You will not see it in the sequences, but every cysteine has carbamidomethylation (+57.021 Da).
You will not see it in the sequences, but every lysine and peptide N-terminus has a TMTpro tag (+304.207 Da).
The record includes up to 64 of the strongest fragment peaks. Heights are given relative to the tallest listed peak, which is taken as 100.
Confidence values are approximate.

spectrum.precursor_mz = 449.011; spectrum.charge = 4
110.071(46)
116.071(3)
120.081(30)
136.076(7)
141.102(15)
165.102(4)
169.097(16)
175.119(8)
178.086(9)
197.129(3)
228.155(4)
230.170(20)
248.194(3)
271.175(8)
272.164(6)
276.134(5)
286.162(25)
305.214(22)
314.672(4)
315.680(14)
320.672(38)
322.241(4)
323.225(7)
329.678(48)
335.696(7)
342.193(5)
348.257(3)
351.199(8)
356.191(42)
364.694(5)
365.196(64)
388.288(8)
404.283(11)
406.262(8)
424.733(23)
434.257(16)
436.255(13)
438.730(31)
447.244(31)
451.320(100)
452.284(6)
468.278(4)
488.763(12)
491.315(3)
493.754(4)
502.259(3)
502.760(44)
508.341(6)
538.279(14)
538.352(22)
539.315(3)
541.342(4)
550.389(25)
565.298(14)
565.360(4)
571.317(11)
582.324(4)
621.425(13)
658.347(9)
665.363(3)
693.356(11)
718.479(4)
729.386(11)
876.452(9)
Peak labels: y1 at 451.320 | y2 at 550.389 | y3 at 621.425 | y4 at 718.479 | b1 at 434.257 | b2 at 571.317 | b2 2+ at 286.162 | b3 at 658.347 | b3 2+ at 329.678 | b4 at 729.386 | b4 2+ at 365.196 | b5 at 876.452 | b5 2+ at 438.730 | b6 2+ at 502.760 | b7 2+ at 538.279 | b3-H2O 2+ at 320.672 | b4-H2O 2+ at 356.191 | b6-H2O 2+ at 493.754 | a1 at 406.262 | AP-CO internal at 141.102 | AP internal at 169.097 | FQ internal at 276.134 | imm(H) at 110.071 | imm(F) at 120.081 | cleaved tag at 305.214
Possible sequences:
1) EHSAFQAPAVK [very strong]
Theoretical neutral mass: 1792.0129 Da
Matched intensity: 67%
Cleavages seen: 10 of 10
Protein match: Translocating chain-associated membrane protein 1 (TRAM1, Q15629)
Location: 325-335
Species: Homo sapiens
Stretches of unproven order: none

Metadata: The sample material stems from Homo sapiens. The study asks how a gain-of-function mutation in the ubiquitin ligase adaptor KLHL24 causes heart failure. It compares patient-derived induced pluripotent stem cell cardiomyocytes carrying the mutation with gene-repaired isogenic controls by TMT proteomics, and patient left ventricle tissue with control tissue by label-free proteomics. Peptides were produced with trypsin as the protease. Instrument used: Orbitrap Exploris 480. Fragmentation used: HCD.